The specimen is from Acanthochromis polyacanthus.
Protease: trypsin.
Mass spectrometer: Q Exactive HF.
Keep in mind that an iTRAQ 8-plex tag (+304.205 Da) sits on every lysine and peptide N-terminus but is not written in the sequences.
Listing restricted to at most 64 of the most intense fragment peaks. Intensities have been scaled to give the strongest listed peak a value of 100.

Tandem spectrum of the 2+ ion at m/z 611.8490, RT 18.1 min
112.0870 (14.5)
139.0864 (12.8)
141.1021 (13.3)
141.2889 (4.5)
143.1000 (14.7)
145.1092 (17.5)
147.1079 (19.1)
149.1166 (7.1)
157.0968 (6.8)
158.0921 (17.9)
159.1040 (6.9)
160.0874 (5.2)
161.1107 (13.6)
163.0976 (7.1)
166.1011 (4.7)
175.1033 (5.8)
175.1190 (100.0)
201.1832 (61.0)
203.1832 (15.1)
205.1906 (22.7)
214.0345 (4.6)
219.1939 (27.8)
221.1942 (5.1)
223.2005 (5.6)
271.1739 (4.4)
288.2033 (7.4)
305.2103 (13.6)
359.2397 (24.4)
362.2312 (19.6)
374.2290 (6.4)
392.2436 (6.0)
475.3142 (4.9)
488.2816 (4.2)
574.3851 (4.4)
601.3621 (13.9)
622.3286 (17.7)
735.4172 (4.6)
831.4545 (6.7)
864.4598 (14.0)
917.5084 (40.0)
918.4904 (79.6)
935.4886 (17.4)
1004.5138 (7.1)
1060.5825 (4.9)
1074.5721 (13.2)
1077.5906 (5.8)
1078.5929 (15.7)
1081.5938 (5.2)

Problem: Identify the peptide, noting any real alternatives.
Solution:
* STEIEALR: 0.99

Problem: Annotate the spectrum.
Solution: immonium R-NH3 112.0870; y1-NH3 158.0921; y1 175.1190; y2-NH3 271.1739; y2 288.2033; whole tag 305.2103; y3 359.2397; b1 392.2436; y4 488.2816; y5 601.3621; b3 622.3286; b4 735.4172; y7 831.4545; b5 864.4598; b6 935.4886